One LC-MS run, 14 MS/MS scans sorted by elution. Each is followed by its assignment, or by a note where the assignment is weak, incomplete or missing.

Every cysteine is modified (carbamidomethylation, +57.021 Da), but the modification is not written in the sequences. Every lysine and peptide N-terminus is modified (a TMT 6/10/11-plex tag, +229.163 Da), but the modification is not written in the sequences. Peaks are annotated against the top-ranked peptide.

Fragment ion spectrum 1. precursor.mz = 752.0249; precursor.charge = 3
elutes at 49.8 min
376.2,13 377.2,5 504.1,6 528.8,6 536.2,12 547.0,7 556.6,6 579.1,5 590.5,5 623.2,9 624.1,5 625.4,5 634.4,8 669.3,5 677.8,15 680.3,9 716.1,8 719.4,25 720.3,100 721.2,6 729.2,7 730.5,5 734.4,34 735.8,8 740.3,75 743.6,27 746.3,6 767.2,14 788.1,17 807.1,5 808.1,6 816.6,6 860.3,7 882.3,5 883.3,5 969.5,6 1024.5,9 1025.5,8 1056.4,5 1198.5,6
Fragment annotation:
y1	376.2
y2	536.2
y3	623.2
y4	680.3
y5	767.2
y6	882.3
y7	969.5
y8	1056.4
y8²⁺	528.8
b3	579.1
b8	1024.5
b10	1198.5
b14²⁺	788.1
b11-H2O²⁺	634.4
b12-H2O²⁺	677.8
b13-H2O²⁺ or b13-NH3²⁺	735.8
Proposed peptide: DAYGTSSLSSSSN(+0.98)SGSCK - 98%

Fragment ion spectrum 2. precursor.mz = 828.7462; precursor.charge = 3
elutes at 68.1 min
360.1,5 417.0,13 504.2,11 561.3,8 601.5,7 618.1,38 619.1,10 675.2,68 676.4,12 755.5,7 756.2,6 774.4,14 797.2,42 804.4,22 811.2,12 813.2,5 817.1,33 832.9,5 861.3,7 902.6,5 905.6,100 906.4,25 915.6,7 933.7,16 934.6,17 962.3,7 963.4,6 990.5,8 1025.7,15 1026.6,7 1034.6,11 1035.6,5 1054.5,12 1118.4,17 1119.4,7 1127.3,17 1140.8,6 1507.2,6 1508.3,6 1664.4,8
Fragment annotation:
y4	360.1
y5	417.0
y6	504.2
y7	561.3
y8	618.1
y9	675.2
y10	774.4
y13	1118.4
b8	915.6
b14²⁺	905.6
b15²⁺	933.7
b16²⁺	962.3
b18²⁺	1034.6
b21²⁺	1127.3
y8 13C	619.1
y13 13C	1119.4
Proposed peptide: QTTAAAAAT(+203.08)FSEQVGGGSGGAGR - 35%; QT(+203.08)TAAAAATFSEQVGGGSGGAGR - 25%; QTT(+203.08)AAAAATFSEQVGGGSGGAGR - 25%; other - 15%
These differ only in where the modification sits.

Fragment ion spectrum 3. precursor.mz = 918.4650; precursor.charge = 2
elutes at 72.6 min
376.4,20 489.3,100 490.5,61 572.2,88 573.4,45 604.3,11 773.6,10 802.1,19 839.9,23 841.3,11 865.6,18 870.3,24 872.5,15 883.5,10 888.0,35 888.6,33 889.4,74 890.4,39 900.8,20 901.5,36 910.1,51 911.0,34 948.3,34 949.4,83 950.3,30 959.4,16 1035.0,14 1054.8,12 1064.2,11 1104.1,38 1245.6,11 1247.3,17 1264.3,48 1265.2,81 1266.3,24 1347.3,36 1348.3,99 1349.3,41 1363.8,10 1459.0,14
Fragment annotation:
y1	376.4
y2	489.3
y3	604.3
y6	948.3
y10	1264.3
b3	572.2
b11	1347.3
y10-NH3	1247.3
b7-H2O	870.3
Proposed peptide: LNN(+0.98)GGSDSPCDLK - 95%

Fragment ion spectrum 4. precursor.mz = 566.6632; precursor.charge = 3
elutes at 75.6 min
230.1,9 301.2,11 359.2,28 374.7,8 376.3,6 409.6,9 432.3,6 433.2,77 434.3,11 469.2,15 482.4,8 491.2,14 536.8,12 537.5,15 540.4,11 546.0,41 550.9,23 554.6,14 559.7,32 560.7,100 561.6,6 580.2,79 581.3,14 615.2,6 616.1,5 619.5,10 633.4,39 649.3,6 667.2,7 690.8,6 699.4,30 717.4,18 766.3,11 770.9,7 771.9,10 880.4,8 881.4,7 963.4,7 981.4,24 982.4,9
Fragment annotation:
y1	376.3
y2	433.2
y3	580.2
y4	717.4
y5²⁺	409.6
y9²⁺	615.2
y11²⁺	699.4
b1	301.2
b3	469.2
b5	667.2
b6	766.3
b7	880.4
b8	981.4
b8²⁺	491.2
b9²⁺	559.7
b10²⁺	633.4
b5-H2O	649.3
b6-H2O²⁺	374.7
b8-H2O	963.4
b8-H2O²⁺	482.4
b9-H2O²⁺	550.9
y1-NH3 or y4²⁺	359.2
parent-H2O³⁺	560.7
y2 13C	434.3
y3 13C	581.3
b8 13C	982.4
Proposed peptide: APAPTVNTHFGK - 99%

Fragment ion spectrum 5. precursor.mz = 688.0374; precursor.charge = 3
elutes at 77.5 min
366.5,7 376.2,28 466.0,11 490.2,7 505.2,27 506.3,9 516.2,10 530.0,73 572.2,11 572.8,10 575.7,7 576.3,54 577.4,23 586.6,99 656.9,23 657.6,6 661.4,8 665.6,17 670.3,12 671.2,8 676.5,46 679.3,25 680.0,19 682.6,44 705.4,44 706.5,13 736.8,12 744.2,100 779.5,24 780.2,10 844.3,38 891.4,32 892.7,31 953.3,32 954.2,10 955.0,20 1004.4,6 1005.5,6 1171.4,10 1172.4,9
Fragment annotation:
y1	376.2
y2	505.2
y3	576.3
y4	705.4
y5	891.4
y6	1004.4
b4²⁺	366.5
b6²⁺	466.0
b7²⁺	530.0
b8	1171.4
b8²⁺	586.6
b9²⁺	679.3
b10²⁺	744.2
b11²⁺	779.5
b12²⁺	844.3
y9-H2O²⁺	657.6
b9-H2O²⁺	670.3
y2 13C	506.3
y3 13C	577.4
y4 13C	706.5
Proposed peptide: SREEAQQLWEAEK - 99%

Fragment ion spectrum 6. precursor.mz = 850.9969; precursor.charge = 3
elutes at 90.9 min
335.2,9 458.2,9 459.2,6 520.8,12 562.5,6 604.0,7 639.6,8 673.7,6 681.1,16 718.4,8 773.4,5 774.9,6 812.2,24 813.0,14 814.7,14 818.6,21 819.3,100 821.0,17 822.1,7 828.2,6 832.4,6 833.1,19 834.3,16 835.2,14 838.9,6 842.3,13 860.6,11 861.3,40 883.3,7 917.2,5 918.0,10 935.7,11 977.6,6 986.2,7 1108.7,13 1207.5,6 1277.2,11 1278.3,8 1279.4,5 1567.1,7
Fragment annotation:
y2	335.2
y4	520.8
y5	681.1
y6	812.2
y7	883.3
b5	917.2
b8	1277.2
b13²⁺	935.7
b16²⁺	1108.7
b10-H2O²⁺	774.9
b12-H2O²⁺	860.6
y6 13C	813.0
b8 13C	1278.3
Proposed peptide: TM(+15.99)EFYCEACETAMCGECR via the M+1 peak - 90%

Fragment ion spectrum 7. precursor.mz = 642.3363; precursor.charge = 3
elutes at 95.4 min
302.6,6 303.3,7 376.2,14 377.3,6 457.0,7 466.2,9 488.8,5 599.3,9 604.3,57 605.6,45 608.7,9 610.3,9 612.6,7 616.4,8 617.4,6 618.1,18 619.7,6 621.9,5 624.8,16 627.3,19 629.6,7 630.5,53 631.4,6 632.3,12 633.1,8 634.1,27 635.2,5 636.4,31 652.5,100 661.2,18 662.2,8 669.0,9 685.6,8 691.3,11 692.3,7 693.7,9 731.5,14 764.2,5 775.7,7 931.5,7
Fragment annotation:
y1	376.2
y3	604.3
y3²⁺	302.6
y4	691.3
b4	630.5
b7	931.5
b7²⁺	466.2
b10²⁺	618.1
b11²⁺	661.2
y7-H2O²⁺	488.8
b10-H2O²⁺	608.7
b11-H2O²⁺	652.5
parent-H2O³⁺	636.4
b4 13C	631.4
Proposed peptide: GN(+0.98)DLSTISDTSPMK - 70%; other - 30%

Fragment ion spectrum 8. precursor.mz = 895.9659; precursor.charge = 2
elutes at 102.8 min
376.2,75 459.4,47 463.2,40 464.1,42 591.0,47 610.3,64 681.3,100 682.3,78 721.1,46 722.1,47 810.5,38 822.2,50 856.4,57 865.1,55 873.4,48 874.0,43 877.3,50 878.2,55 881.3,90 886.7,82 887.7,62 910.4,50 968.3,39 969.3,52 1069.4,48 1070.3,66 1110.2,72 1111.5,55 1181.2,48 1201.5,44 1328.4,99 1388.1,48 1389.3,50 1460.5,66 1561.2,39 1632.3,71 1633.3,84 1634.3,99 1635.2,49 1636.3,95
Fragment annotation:
y1	376.2
y2	463.2
y3	610.3
y4	681.3
y5	810.5
y6	881.3
y7	968.3
y8	1069.4
b3	459.4
b5	721.1
b6	822.2
parent-H2O²⁺	886.7
Proposed peptide: TAGMMTSAEAFSK via the M+1 peak - 99%

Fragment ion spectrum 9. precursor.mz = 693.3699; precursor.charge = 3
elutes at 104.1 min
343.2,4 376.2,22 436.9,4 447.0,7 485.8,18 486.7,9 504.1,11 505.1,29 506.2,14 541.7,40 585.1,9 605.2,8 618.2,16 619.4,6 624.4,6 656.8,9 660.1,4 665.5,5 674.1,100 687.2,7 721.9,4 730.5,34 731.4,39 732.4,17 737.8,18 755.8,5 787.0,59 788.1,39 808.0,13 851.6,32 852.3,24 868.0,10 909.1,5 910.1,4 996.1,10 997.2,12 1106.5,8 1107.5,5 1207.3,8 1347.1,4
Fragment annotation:
y1	376.2
y2	505.1
y3	618.2
y4	731.4
y8²⁺	541.7
y9²⁺	585.1
b6	909.1
b7	996.1
b10²⁺	624.4
b11²⁺	674.1
b12²⁺	730.5
b13²⁺	787.0
b14²⁺	851.6
parent-H2O³⁺	687.2
y3 13C	619.4
y4 13C	732.4
Proposed peptide: EDTSSCSPPGVLLEK via the M+1 peak - 90%

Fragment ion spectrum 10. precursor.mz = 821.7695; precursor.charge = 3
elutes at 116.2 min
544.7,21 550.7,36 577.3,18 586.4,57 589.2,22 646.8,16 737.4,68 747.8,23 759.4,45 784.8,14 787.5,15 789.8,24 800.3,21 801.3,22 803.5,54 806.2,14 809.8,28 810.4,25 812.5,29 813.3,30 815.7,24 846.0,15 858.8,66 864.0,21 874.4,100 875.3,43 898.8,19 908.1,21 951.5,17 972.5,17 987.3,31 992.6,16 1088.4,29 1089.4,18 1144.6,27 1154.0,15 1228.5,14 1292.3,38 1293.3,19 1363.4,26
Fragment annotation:
y7	737.4
y8	874.4
y9	987.3
y10	1088.4
y10²⁺	544.7
y12²⁺	646.8
y13	1363.4
y15²⁺	803.5
b4	589.2
b6	759.4
b8	972.5
b10²⁺	586.4
b11	1228.5
b15²⁺	864.0
b18²⁺	992.6
parent-H2O³⁺	815.7
y8 13C	875.3
y10 13C	1089.4
Proposed peptide: GSTNLGVNQAGFTLHSAVYAAR - 99%

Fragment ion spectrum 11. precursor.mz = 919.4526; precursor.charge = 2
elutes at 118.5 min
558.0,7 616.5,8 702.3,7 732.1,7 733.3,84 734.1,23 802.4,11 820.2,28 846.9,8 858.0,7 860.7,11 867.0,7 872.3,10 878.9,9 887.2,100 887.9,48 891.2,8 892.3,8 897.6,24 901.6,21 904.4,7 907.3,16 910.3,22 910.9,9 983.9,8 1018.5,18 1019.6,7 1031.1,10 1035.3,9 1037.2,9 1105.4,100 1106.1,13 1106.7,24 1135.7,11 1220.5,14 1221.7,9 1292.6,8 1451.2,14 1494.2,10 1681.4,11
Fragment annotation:
y5	616.5
y9	1018.5
y10	1105.4
y11	1220.5
b4	733.3
b5	820.2
b8	1135.7
y8-NH3	904.4
b5-H2O	802.4
parent-H2O²⁺	910.3
b4 13C	734.1
y9 13C	1019.6
y11 13C	1221.7
Proposed peptide: N(+0.98)SWDSPAFSNDVIR - 95%

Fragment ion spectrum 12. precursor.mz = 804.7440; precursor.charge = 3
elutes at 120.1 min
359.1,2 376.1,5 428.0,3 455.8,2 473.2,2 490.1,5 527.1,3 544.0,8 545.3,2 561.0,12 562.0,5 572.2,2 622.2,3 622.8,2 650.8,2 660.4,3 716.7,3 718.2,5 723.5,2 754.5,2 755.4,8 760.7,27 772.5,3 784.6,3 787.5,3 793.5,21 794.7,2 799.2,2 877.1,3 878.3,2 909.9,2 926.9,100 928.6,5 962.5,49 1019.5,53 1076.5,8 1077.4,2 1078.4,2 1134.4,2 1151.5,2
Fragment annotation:
y3	376.1
y4	490.1
y5	561.0
y11	1151.5
b15²⁺	877.1
b16²⁺	926.9
y4-NH3	473.2
y5 13C	562.0
Proposed peptide: QTIGNSCGTIGLIHAVANNQD - 85%; other - 15%

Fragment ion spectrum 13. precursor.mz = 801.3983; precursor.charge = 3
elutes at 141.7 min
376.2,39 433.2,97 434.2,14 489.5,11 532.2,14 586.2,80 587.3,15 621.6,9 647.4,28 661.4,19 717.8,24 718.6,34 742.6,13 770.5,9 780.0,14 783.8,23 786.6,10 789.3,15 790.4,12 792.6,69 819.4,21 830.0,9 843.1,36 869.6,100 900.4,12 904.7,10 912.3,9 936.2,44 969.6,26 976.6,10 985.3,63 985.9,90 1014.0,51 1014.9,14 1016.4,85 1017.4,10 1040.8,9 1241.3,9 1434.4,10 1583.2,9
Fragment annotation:
y1	376.2
y2	433.2
y3	532.2
y4	647.4
y6	819.4
b6	912.3
b9	1241.3
b9²⁺	621.6
b11²⁺	742.6
b12²⁺	792.6
b13²⁺	843.1
b15²⁺	936.2
b16²⁺	985.9
b17²⁺	1014.0
y7-H2O	900.4
b16-H2O²⁺	976.6
b12-H2O²⁺ or b12-NH3²⁺	783.8
y14²⁺ or b14-H2O²⁺	869.6
Proposed peptide: MTDSFTEQ(+0.98)ADQVTADVGK - 75%; MTDSFTEQADQ(+0.98)VTADVGK - 15%
These differ only in where the modification sits.

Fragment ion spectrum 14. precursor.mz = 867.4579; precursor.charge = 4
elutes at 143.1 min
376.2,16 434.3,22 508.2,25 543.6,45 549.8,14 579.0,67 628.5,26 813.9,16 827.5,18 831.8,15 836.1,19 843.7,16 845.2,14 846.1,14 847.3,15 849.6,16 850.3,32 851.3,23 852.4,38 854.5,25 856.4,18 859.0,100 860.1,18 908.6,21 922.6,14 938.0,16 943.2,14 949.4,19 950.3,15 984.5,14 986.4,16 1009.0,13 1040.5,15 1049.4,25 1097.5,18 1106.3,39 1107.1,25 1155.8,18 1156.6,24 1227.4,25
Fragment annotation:
y1	376.2
y7	1097.5
y16²⁺	1049.4
y17²⁺	1106.3
y18²⁺	1155.8
b6²⁺	434.3
b8²⁺	543.6
b9	1156.6
b9²⁺	579.0
b10²⁺	628.5
Proposed peptide: QFAGPHFAAVNSNNEIIITDFHNHSVK via the M+1 peak - 75%; other - 25%

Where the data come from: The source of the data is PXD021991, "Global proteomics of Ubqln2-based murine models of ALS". Species listed for the study: Homo sapiens and Mus musculus. The sample: material: hippocampus; tmt channels: Ubqln2 knockout and wild type littermates mixed; method: TMT10-plex SPS-MS3, Orbitrap Fusion; fraction: 11. Proteolytic enzyme: trypsin. These are CID spectra. Fragment masses are of low resolution, good to about 0.5 m/z.